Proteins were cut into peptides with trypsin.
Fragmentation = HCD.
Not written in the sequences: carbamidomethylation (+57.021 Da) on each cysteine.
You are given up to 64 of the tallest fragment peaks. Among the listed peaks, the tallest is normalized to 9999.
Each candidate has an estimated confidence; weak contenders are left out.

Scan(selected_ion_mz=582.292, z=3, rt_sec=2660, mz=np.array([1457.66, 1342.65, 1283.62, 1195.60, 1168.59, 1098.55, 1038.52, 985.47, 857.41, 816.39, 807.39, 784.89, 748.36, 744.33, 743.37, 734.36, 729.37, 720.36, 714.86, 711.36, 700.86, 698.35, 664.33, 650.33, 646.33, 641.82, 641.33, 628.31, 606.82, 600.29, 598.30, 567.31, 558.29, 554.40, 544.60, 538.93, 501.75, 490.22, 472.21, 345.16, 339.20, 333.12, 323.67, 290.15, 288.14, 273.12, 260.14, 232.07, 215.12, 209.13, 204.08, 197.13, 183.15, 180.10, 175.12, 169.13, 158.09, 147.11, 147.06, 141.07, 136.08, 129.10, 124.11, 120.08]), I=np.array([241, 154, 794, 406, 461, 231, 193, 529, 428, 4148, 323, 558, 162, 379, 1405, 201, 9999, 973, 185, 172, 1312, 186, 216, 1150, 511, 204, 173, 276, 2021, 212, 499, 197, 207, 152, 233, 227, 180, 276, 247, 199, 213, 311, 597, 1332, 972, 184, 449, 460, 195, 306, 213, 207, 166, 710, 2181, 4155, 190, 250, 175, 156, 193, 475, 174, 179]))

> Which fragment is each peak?
mz,ion
175.12,y1
290.15,y2
490.22,y4
646.33,y5
323.67,y5^2
501.75,y8^2
558.29,y9^2
606.82,y10^2
650.33,y11^2
700.86,y12^2
729.37,y13^2
288.14,b2
345.16,b3
743.37,b7
158.09,y1-17
273.12,y2-17
472.21,y4-18
628.31,y5-18
744.33,y6-17
857.41,y7-17
985.47,y8-17
1098.55,y9-17
1195.60,y10-17
598.30,y10-17^2
641.33,y11-18^2
641.82,y11-17^2
720.36,y13-18^2
129.10,a1
260.14,a2
339.20,internal PLQ
567.31,internal PLQID

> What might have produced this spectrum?
(carb)-IMGTSPLQIDRAEDR
Confidence in the match: secure, 99%
Other contenders: none found

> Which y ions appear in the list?
y1, y2, y4, y5, y8, y9, y10, y11, y12 and y13.